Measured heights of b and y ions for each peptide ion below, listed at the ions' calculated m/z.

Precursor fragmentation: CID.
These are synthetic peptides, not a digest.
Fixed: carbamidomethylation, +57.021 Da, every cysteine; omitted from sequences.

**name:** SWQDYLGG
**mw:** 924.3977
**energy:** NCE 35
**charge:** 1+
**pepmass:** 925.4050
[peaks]
  (402.177 2) <b3>
  (517.204 5) <b4>
  (524.235 1) <y5>
  (652.294 11) <y6>
  (680.267 25) <b5>
  (793.352 100) <b6>
  (850.373 38) <b7>

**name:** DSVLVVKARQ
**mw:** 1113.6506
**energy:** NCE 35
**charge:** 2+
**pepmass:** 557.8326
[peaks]
  (203.066 4) <b2>
  (301.193 4) <y5^2+>
  (302.135 25) <b3>
  (303.178 11) <y2>
  (371.229 7) <b7^2+>
  (374.215 32) <y3>
  (407.269 39) <y7^2+>
  (415.219 36) <b4>
  (456.803 25) <y8^2+>
  (484.798 61) <b9^2+>
  (500.319 57) <y9^2+>
  (502.310 46) <y4>
  (514.287 64) <b5>
  (601.378 100) <y5>
  (613.356 11) <b6>
  (700.446 71) <y6>
  (741.451 7) <b7>
  (812.488 4) <b8>
  (813.531 32) <y7>
  (968.589 7) <b9>

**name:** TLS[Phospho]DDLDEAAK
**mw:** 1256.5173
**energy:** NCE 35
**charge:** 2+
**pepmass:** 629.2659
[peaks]
  (215.139 26) <b2>
  (218.150 9) <y2>
  (267.132 2) <y5^2+>
  (289.187 10) <y3>
  (323.674 2) <y6^2+>
  (381.187 4) <y7^2+>
  (382.137 6) <b3>
  (418.230 17) <y4>
  (438.701 4) <y8^2+>
  (497.164 13) <b4>
  (522.200 5) <y9^2+>
  (533.257 14) <y5>
  (578.742 14) <y10^2+>
  (646.341 14) <y6>
  (725.275 14) <b6>
  (761.368 16) <y7>
  (840.302 8) <b7>
  (876.395 10) <y8>
  (969.345 4) <b8>
  (1040.382 3) <b9>
  (1043.393 100) <y9>
  (1111.419 9) <b10>

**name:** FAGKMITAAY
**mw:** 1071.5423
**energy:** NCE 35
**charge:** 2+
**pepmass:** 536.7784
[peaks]
  (182.081 42) <y1>
  (219.113 12) <b2>
  (253.118 28) <y2>
  (268.138 1) <b5^2+>
  (324.155 6) <y3>
  (324.681 1) <b6^2+>
  (399.215 1) <y7^2+>
  (404.229 7) <b4>
  (410.723 14) <b8^2+>
  (425.203 26) <y4>
  (427.726 1) <y8^2+>
  (446.241 67) <b9^2+>
  (648.354 45) <b6>
  (669.328 3) <y6>
  (749.401 14) <b7>
  (797.423 1) <y7>
  (820.439 43) <b8>
  (854.444 34) <y8>
  (891.476 100) <b9>
  (925.481 3) <y9>